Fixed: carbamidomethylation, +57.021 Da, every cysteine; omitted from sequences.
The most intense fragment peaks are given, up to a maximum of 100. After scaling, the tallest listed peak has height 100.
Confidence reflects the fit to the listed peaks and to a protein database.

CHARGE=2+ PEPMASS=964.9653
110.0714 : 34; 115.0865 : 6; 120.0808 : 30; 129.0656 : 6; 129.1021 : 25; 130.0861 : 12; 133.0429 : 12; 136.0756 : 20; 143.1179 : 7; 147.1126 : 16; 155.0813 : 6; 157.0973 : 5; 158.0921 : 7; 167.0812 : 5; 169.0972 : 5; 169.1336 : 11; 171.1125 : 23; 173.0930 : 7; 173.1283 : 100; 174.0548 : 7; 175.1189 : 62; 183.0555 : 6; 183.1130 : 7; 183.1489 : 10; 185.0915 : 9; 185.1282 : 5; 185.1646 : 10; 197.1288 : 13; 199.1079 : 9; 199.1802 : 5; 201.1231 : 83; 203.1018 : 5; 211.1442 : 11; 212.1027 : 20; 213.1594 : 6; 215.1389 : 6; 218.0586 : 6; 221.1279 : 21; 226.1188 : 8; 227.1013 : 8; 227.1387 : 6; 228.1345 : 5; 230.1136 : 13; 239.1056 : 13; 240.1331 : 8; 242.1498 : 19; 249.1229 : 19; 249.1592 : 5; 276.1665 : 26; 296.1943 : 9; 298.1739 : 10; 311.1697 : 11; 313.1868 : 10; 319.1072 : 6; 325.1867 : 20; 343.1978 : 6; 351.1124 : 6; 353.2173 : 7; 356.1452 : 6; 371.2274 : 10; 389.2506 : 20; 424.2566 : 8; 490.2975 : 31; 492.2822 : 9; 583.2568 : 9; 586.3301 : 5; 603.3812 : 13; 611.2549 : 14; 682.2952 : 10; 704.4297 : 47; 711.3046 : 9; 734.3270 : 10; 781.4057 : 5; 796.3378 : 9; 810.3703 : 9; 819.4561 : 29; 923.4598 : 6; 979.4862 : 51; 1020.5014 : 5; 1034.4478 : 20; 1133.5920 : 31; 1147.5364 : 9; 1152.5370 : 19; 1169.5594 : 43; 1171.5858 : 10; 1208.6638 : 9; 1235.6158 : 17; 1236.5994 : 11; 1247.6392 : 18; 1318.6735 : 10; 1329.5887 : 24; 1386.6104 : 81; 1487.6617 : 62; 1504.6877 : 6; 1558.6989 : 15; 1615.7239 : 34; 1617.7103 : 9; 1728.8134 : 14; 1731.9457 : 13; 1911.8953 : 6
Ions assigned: 175.1189 y1, 276.1665 y2, 389.2506 y3, 490.2975 y4, 603.3812 y5, 704.4297 y6, 819.4561 y7, 979.4862 y8, 1169.5594 y9, 1329.5887 y10, 1386.6104 y11, 1487.6617 y12, 1558.6989 y13, 1615.7239 y14, 1728.8134 y15, 201.1231 b2, 371.2274 b4, 158.0921 y1-NH3, 1152.5370 y9-NH3, 183.1130 b2-H2O, 296.1943 b3-H2O, 353.2173 b4-H2O, 424.2566 b5-H2O, 173.1283 a2, 129.0656 int. GA, 143.1179 int. LG-CO, 155.0813 int. AT-H2O, 171.1125 int. LG, 173.0930 int. AT, 185.1646 int. VL-CO, 197.1288 int. TL-H2O, 212.1027 int. GAT-H2O, 213.1594 int. VL, 215.1389 int. TL, 218.0586 int. GC, 230.1136 int. GAT, 242.1498 int. LGA, 319.1072 int. TGC, 343.1978 int. LGAT, 351.1124 int. CW(kyn), 133.0429 immonium C(cam)
Putative IDs: {"TVLGATGCW(kyn)CDTLTLTR": 0.90}
PTMs: oxidation to kynurenine on W9
Error: +1.5 ppm
Intensity explained: 60%
Backbone bonds with an ion: 15 of 16
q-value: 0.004
Order taken from the database: T1-V2

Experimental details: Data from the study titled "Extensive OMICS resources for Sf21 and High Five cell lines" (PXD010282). Species in the dataset: Spodoptera frugiperda and Trichoplusia ni. Sample conditions: strain: Sf21; material: cells; extract: tryptic peptides, high pH reversed-phase prefractionated; method: MaxQuant Andromeda peak list, HCD FTMS. Enzyme used for proteolysis: trypsin. The software merged each recognised isotope cluster into one peak at charge 1.